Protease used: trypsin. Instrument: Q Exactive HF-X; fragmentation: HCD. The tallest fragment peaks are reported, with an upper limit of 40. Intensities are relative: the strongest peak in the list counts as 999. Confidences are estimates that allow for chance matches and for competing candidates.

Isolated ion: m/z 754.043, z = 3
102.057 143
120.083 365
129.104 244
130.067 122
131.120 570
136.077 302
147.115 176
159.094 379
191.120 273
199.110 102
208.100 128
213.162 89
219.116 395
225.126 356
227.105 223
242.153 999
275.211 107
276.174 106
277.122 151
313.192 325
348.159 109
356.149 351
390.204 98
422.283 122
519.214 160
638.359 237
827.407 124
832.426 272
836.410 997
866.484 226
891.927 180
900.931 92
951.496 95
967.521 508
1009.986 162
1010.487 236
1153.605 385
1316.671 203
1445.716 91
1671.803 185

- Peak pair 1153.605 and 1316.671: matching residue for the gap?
  The two peaks differ by 163.066; this matches tyrosine (Y), residue mass 163.063.

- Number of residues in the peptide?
  The peptide has 18 residues.

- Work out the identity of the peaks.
  y1+ +K	147.115
y2+ +K	275.211
y3+ +F	422.283
y5+ +SE	638.359
y8+ +TLD	967.521
y9+ +W	1153.605
y10+ +Y	1316.671
y11+ +E	1445.716
y13+ +PE	1671.803
y13++	836.410
y14++ +E	900.931
y16++ +AF	1009.986
b2+ +IQ	242.153
b3+ +A	313.192
y1-H2O+	129.104
y13-H2O++	827.407
y14-H2O++	891.927
b2-NH3+	225.126
int AF-CO	191.120
int EP-CO	199.110
int AF	219.116
int EP	227.105
int FK	276.174
int FE	277.122
int AFE	348.159
int EPE	356.149
int PEEY	519.214
imm E	102.057
imm F	120.083
imm Y	136.077
imm W	159.094
y16++ 13C	1010.487

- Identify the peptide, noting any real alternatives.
  IQAFEPEEYWTLDSEFKK
Estimated confidence: confident, 99%
Alternative assignments: none

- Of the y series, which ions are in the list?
  y1, y2, y3, y5, y8, y9, y10, y11, y13, y14 and y16.